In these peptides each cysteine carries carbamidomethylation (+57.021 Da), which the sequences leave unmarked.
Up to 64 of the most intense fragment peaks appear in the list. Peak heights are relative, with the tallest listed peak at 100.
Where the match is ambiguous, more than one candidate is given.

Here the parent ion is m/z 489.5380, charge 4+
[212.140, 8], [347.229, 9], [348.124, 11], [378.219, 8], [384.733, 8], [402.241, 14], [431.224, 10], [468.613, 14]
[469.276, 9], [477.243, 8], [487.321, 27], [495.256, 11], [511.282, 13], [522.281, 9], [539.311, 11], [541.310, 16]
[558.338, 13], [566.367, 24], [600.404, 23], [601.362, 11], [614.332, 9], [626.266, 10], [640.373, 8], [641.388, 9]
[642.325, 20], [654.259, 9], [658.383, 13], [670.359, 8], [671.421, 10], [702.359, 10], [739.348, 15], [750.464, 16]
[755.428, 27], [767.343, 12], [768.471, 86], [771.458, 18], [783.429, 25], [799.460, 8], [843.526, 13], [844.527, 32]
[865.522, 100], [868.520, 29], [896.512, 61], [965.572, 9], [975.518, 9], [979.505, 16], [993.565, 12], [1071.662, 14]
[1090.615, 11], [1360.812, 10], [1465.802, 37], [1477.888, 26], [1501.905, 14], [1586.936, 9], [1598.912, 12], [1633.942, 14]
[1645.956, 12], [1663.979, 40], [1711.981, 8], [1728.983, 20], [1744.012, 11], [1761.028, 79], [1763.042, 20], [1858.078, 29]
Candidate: PPPWVRPFLPPLRPGTK 99%
Modifications: none | Formula: C96H147N25O19 | Monoisotopic mass: 1954.1305 Da | Error: -3.9 ppm | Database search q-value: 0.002 | Order taken from the database: V5-L9, R13-K17
Annotated peaks: 384.733 [y7(2+)]; 539.311 [PWVR internal]; 541.310 [y5-NH3]; 558.338 [y5]; 671.421 [y6]; 750.464 [y7-H2O]; 768.471 [y7]; 783.429 [PWVRPF internal]; 865.522 [y8]; 896.512 [b16-NH3(2+)]; 1090.615 [b9]; 1360.812 [y12-H2O]; 1477.888 [y13]; 1633.942 [b14-NH3]; 1645.956 [y14-H2O]; 1663.979 [y14]; 1744.012 [y15-NH3]; 1761.028 [y15]; 1858.078 [y16]

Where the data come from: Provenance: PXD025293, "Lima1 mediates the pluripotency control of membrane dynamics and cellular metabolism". Sample: Mus musculus. Digested with trypsin. MS instrument: timsTOF Pro. The peak lists were processed by MaxQuant, which moves fragments of known charge to their 1+ m/z.